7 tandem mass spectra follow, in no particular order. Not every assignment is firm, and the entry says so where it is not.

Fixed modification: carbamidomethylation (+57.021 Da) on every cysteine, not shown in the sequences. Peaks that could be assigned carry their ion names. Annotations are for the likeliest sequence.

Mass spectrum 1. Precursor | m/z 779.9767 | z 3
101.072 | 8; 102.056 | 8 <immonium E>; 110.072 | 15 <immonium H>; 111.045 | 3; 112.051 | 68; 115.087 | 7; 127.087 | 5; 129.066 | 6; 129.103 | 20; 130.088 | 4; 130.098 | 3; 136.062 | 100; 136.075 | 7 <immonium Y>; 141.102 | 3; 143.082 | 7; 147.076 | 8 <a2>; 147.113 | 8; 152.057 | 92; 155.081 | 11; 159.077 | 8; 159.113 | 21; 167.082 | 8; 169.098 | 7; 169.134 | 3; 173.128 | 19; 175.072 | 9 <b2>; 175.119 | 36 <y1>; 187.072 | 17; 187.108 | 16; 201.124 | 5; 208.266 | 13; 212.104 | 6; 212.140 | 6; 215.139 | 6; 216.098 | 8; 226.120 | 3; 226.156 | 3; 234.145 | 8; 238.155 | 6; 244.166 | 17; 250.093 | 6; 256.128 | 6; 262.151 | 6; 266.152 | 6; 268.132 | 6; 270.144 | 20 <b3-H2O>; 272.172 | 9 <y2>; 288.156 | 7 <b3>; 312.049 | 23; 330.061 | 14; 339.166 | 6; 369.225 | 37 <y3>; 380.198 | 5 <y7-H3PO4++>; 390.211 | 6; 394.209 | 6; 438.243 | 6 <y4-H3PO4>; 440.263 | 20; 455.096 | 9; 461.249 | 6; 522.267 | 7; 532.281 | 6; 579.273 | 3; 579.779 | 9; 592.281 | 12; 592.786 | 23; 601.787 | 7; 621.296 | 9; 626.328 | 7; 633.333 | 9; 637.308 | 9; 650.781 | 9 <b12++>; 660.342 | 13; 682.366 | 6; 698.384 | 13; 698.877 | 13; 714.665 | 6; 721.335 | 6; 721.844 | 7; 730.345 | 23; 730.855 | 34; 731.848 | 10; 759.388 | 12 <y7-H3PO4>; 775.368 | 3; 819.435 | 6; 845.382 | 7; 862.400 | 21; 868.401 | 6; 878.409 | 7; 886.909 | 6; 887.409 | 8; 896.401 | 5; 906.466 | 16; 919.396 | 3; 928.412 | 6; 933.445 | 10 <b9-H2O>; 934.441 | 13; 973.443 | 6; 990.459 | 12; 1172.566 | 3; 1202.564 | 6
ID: SSITGYGREDM(+15.99)ST(+79.97)PSHS(+79.97)PPR
ID confidence: 50%
Runners-up: SSIT(+79.97)GYGREDM(+15.99)STPSHS(+79.97)PPR (confidence 10%); SSITGYGREDM(+15.99)ST(+79.97)PS(+79.97)HSPPR (confidence 10%); SSITGYGREDM(+15.99)S(+79.97)TPSHS(+79.97)PPR (confidence 10%)
Localization is not certain.
Neutral mass: 2336.908 Da

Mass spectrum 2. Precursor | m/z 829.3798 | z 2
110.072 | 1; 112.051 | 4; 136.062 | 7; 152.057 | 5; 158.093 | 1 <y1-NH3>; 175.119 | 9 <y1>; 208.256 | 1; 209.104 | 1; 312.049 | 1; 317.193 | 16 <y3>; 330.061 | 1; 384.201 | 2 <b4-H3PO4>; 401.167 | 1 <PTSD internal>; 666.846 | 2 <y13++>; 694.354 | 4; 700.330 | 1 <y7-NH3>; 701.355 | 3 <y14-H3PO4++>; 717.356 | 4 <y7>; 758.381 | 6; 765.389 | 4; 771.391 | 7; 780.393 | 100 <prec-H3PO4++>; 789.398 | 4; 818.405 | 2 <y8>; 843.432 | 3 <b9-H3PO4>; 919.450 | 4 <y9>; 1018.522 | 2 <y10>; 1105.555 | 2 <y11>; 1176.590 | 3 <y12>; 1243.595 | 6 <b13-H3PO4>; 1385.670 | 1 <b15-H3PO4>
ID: SAS(+79.97)RASVTTPTSDAAR
ID confidence: 80%
Runners-up: S(+79.97)ASRASVTTPTSDAAR (confidence 20%)
Localization is not certain.
Neutral mass: 1656.745 Da

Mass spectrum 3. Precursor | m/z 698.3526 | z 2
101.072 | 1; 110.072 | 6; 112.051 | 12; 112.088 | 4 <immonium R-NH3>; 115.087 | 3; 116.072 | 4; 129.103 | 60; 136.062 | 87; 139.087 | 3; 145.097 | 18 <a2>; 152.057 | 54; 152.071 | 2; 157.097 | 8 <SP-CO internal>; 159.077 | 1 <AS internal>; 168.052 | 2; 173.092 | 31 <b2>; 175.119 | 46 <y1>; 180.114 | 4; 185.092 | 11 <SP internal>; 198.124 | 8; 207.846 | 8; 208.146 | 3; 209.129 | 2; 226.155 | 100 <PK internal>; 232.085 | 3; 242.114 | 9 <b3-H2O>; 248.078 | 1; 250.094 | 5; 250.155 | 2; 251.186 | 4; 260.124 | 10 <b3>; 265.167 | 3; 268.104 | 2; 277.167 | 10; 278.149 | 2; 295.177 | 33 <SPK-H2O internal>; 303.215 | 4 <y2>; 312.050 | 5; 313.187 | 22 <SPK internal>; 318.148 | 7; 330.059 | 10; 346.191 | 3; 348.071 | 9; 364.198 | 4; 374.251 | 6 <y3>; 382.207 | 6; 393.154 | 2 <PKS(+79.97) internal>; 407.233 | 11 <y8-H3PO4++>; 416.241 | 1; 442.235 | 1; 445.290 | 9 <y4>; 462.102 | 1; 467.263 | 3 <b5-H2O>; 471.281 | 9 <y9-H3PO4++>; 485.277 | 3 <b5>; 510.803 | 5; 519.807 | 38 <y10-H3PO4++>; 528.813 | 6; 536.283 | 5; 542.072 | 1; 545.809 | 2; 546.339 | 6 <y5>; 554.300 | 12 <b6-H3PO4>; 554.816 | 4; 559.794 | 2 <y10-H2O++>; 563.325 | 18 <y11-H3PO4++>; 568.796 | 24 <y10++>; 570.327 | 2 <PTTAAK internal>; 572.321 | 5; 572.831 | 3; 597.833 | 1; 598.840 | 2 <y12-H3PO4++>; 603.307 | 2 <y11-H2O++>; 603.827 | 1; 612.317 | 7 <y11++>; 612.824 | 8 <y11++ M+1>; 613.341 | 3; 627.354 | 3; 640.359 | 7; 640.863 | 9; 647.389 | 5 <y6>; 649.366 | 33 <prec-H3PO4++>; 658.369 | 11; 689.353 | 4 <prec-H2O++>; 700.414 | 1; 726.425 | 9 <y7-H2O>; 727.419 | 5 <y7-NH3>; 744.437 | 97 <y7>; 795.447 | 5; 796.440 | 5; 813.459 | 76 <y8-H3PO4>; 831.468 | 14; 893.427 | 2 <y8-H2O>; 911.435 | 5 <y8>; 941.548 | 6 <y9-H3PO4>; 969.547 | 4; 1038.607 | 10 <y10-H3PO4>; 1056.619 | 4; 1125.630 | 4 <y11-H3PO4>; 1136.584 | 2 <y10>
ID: TASPKS(+79.97)PTTAAKR
ID confidence: 99%
Precursor error: -0.9 ppm | Backbone bonds with an ion: 10 of 12 | Neutral mass: 1394.691 Da | Stretches of unproven order: T1-A2, P4-K5

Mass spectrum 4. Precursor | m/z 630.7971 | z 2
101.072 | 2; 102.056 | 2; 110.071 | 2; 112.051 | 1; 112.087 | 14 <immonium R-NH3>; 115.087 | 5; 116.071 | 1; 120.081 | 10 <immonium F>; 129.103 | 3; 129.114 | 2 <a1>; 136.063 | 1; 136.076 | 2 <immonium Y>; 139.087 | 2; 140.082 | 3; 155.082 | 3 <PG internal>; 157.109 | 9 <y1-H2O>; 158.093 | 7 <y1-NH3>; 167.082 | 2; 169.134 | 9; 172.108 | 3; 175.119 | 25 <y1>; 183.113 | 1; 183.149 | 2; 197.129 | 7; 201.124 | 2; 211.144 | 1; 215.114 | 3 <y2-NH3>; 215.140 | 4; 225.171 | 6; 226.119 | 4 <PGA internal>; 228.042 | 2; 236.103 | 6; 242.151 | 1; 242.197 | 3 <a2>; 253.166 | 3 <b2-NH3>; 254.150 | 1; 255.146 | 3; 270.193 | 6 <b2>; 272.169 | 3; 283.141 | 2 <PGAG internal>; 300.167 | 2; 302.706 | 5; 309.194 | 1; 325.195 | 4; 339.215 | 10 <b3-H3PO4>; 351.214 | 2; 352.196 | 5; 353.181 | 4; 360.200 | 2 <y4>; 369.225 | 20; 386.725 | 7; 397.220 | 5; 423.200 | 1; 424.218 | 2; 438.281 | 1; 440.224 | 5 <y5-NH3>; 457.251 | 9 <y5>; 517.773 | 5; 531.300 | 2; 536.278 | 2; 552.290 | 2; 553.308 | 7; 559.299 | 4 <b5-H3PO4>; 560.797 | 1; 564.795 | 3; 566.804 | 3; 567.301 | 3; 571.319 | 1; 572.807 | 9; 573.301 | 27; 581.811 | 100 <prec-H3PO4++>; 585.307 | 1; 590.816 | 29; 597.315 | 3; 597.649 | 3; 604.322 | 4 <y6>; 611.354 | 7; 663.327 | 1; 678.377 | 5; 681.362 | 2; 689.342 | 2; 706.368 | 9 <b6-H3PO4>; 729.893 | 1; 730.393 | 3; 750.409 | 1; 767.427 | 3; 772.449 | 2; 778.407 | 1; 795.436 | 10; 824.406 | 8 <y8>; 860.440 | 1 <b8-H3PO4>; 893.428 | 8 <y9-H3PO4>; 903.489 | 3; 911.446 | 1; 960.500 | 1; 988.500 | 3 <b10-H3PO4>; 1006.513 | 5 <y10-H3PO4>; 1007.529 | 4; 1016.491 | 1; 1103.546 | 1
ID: RLS(+79.97)GYFPGAGR
ID confidence: 99%
Precursor error: -1.2 ppm | Backbone bonds with an ion: 6 of 10 | Neutral mass: 1259.580 Da | Stretches of unproven order: R1-L2, G4-Y5, G8-G10

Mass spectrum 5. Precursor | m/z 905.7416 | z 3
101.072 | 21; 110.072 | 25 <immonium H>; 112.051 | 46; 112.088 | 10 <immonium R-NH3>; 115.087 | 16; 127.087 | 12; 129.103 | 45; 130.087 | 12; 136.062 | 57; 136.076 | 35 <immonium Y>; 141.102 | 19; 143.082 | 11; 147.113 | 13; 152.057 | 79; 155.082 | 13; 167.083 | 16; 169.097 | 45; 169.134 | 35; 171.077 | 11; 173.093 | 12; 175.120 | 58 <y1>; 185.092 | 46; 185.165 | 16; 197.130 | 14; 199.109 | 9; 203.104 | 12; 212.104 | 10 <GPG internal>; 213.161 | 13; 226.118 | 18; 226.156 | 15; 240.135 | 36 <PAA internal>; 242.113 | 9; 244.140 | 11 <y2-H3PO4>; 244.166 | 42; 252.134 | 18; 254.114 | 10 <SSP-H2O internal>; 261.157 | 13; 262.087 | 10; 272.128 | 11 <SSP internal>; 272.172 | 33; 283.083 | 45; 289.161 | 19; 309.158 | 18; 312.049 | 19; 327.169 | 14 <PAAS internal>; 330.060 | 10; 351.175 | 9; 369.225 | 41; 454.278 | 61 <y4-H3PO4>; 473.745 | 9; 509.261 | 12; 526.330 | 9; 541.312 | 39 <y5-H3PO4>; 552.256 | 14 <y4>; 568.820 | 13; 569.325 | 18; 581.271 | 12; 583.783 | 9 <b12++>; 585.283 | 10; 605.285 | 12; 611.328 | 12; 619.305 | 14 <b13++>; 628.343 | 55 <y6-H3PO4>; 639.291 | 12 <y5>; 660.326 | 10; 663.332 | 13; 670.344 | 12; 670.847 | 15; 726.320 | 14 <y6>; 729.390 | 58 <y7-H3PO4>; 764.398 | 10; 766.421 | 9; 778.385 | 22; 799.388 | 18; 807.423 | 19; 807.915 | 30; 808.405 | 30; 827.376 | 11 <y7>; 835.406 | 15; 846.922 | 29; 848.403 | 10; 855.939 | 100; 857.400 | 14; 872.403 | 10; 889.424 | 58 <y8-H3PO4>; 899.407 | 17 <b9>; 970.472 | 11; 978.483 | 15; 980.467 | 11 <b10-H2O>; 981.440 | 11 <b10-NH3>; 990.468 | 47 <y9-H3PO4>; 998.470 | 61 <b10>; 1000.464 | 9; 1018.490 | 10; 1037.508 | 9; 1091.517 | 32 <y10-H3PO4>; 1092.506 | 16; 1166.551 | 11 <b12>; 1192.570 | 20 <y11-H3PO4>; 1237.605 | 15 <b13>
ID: YGPGTTAHNVPAASTTTTCTSSPIS(+79.97)R
ID confidence: 98%
Precursor error: +0.8 ppm | Backbone bonds with an ion: 9 of 25 | Neutral mass: 2714.203 Da | Stretches of unproven order: Y1-N9, P11-A12, S14-C19, P23-S25

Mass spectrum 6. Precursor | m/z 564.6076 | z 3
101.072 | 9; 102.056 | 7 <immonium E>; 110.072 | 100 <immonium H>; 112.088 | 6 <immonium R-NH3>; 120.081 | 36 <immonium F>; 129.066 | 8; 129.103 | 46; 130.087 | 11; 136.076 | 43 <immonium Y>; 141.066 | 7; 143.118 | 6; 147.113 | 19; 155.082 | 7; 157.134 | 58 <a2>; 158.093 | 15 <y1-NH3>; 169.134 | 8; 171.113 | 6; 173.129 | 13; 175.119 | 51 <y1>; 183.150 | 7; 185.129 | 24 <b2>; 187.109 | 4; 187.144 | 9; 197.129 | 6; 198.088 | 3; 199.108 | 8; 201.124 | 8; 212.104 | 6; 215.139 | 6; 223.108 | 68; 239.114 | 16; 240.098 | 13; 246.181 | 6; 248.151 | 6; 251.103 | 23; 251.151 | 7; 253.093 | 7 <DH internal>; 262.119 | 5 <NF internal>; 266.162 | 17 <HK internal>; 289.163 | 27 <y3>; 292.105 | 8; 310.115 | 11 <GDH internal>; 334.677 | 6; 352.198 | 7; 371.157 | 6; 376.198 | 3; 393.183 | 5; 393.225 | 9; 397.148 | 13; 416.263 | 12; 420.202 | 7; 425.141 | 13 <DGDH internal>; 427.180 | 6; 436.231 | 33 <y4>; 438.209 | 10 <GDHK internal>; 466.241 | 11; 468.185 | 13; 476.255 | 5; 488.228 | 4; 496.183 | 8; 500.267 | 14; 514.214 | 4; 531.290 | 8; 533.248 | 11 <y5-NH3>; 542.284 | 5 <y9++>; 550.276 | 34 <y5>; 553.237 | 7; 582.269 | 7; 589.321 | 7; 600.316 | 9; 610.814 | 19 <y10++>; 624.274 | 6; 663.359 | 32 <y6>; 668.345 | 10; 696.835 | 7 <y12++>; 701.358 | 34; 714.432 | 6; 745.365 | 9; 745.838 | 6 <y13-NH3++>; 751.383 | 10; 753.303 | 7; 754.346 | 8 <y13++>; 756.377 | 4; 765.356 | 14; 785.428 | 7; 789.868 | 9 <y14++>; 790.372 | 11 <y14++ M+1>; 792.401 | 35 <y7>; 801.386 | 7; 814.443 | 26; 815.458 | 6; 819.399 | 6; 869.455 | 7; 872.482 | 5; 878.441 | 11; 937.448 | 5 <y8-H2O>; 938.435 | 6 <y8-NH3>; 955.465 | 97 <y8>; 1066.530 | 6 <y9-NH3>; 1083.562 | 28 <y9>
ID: LADGDHKYELNFGGR
ID confidence: 99%
Precursor error: -3.2 ppm | Backbone bonds with an ion: 12 of 14 | Neutral mass: 1690.801 Da | Stretches of unproven order: G4-D5

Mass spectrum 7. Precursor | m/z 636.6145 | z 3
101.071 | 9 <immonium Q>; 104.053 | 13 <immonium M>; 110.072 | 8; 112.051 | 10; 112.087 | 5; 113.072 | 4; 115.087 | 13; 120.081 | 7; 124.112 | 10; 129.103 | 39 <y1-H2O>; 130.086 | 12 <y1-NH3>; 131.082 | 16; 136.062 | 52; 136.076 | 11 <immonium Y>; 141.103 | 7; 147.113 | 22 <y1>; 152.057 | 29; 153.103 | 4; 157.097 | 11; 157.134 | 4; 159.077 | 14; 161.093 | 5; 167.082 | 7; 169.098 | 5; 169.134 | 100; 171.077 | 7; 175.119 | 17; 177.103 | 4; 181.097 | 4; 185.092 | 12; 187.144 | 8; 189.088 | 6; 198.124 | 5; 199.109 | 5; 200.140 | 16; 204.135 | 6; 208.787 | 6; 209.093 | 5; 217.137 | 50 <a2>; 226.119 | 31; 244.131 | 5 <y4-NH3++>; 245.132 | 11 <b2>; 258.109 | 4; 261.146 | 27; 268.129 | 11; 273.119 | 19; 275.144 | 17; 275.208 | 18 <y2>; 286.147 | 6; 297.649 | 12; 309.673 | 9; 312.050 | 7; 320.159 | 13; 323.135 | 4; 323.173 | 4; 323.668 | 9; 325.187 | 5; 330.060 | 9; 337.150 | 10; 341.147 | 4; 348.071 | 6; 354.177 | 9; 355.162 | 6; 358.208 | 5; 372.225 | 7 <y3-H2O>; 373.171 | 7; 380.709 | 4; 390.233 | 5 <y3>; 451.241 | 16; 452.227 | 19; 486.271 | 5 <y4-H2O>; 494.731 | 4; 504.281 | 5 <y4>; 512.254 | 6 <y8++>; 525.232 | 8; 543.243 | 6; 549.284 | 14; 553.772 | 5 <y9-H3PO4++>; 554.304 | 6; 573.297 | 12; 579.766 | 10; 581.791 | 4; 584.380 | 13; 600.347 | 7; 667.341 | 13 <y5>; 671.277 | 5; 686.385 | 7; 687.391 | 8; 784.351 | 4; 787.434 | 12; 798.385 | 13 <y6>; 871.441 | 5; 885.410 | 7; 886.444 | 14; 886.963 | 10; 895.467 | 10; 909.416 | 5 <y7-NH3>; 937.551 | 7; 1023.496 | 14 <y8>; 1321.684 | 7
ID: LMPSTSST(+79.97)PQMYNDKK
ID confidence: 75%
Runners-up: LMPS(+79.97)TSSTPQMYNDKK (confidence 5%); LMPSTSS(+79.97)TPQMYNDKK (confidence 5%); LMPSTS(+79.97)STPQMYNDKK (confidence 5%)
Localization is not certain.
Neutral mass: 1906.822 Da

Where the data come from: The sample material stems from Neurospora crassa. The study asks how Neurospora crassa changes protein phosphorylation in the first minutes after sensing plant cell wall-related sugars. Sucrose-grown wild-type mycelium was starved briefly, then shifted for 2 min to D-galacturonic acid plus L-rhamnose, D-glucose, D-xylose, cellobiose or glucomannodextrins, or kept for 1 h without carbon, with 4 biological replicates. Global proteome and IMAC-enriched phosphoproteome were measured label-free. The digesting enzyme was trypsin. Data were collected on Q Exactive.